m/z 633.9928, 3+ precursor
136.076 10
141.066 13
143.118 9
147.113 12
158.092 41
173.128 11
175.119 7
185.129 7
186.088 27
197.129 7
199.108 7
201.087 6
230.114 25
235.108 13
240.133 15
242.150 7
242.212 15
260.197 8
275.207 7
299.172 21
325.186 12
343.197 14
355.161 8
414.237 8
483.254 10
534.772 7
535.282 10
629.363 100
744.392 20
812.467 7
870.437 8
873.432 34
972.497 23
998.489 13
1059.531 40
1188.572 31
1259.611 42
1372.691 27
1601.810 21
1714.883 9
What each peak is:
y1 +K 147.113
y2 +K 275.207
y5 +PEQ 629.363
y6 +D 744.392
y7 +E 873.432
y8 +V 972.497
y9 +S 1059.531
y10 +E 1188.572
y11 +A 1259.611
y12 +L 1372.691
y14 +TQ 1601.810
y15 +L 1714.883
b2 +NA 186.088
b3 +L 299.172
a2 158.092
AL internal 185.129
AE internal 201.087
TQ internal 230.114
QL internal 242.150
LTQ-H2O internal 325.186
LTQ internal 343.197
PEQ internal 355.161
ALTQ internal 414.237
PEQK internal 483.254
Putative peptide: NALTQLAESVEDPEQKK, probability 0.99
Modified residues: none
Elemental formula: C80H134N22O31
Precursor mass error: -1.0 ppm
Cleavages seen: 12 of 16
Observed mass: 1898.957 Da

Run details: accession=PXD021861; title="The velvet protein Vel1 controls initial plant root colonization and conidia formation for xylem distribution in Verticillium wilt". This sample is of Verticillium dahliae JR2 origin. The sample: strain: JR2; material: mycelium; medium: potato dextrose medium; time: 72 h growth; extract: GFP-Trap affinity pull-down. The proteins underwent trypsin digestion. Instrument used: Q Exactive HF. Fragment m/z values are singly charged equivalents where a charge could be assigned, and as recorded otherwise.